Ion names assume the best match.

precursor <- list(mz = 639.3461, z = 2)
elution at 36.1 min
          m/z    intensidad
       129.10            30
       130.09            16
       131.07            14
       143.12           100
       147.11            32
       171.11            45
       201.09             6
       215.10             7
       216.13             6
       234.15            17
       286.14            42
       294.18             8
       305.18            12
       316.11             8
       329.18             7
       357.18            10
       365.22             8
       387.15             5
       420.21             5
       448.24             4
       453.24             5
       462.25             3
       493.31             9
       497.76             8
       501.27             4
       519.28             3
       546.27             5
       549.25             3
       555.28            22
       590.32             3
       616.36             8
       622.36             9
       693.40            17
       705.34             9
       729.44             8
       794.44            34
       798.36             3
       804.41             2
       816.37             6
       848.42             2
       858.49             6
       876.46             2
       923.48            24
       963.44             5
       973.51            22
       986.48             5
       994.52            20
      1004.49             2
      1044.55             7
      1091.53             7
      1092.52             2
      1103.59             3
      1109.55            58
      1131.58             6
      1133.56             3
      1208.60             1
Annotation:
147.11: y1 +K
234.15: y2 +S
305.18: y3 +A
420.21: y4 +D
549.25: y5 +E
616.36: b5
729.44: b6 +I
365.22: b6++
858.49: b7 +E
973.51: b8 +D
1044.55: b9 +A
1131.58: b10 +S
129.10: y1-H2O
130.09: y1-NH3
216.13: y2-H2O
1103.59: y10-H2O
316.11: int EDA
Proposed peptide: RVNVFIEDASK
Reliability: firm, 99%
Could also be: none in contention
PTMs: none
Elemental formula: C56H92N16O18
Calculated mass: 1276.6776 Da
Intensity explained: 27%
Organism: Plasmodium falciparum
Another precursor seems to contribute: AVDAETAEKAFK [z=2] - b2 171.11, b3 286.14, y2 294.18, b4 357.18, y4 493.31, y5 622.36, y6 693.40, y7 794.44, y8 923.48, b10 986.48, y9 994.52, y10 1109.55

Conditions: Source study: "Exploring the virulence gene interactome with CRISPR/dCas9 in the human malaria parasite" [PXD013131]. Sampled organism(s): Plasmodium falciparum 3D7. The study identifies proteins associated with var virulence gene regulatory elements in Plasmodium falciparum by targeting a tagged, catalytically inactive Cas9 to var promoters or introns, cross-linking, and immunoprecipitating chromatin for label-free proteomics. A non-targeted dCas9 strain served as background control, with replicate immunoprecipitations per strain. The sample: strain: 3D7. The digest was prepared with trypsin. Spectra were recorded on Q Exactive HF-X using HCD fragmentation.